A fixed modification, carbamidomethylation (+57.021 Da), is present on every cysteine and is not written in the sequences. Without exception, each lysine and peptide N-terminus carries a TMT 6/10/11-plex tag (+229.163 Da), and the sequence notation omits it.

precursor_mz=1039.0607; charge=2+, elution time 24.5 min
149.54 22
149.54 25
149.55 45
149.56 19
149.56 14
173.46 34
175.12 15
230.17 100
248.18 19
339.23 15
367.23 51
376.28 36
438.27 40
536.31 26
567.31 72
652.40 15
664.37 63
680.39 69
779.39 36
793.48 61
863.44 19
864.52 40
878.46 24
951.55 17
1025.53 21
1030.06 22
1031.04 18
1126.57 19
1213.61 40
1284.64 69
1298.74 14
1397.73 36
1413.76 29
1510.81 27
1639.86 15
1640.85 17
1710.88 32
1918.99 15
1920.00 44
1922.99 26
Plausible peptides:
* HAELIASTFVDQCK [high]
Molecular formula: C86[13C]8H151N21[15N]2O27S; Precursor mass error: -0.5 ppm; Matched intensity: 76%; Protein: Ataxin-10 (ATXN10, Q9UBB4); Neutral mass: 2076.107 Da; Order not shown by the fragments: none
Peaks accounted for: 230.17: cleaved tag | 339.23: a1 | 367.23: b1 | 376.28: y1 | 438.27: b2 | 536.31: y2 | 567.31: b3 | 652.40: a4 | 664.37: y3 | 680.39: b4 | 779.39: y4 | 793.48: b5 | 864.52: b6 | 878.46: y5 | 951.55: b7 | 1025.53: y6 | 1030.06: prec-H2O++ | 1126.57: y7 | 1213.61: y8 | 1284.64: y9 | 1298.74: b10 | 1397.73: y10 | 1413.76: b11 | 1510.81: y11 | 1639.86: y12 | 1640.85: y12 iso1 | 1710.88: y13

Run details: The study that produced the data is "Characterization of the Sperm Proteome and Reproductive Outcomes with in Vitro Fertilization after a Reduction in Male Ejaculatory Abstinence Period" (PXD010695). The sample is from Homo sapiens. Recorded for this sample: material: sperm from semen; clinical group: normal. enzyme=trypsin. Instrument: Orbitrap Fusion; fragmentation: HCD.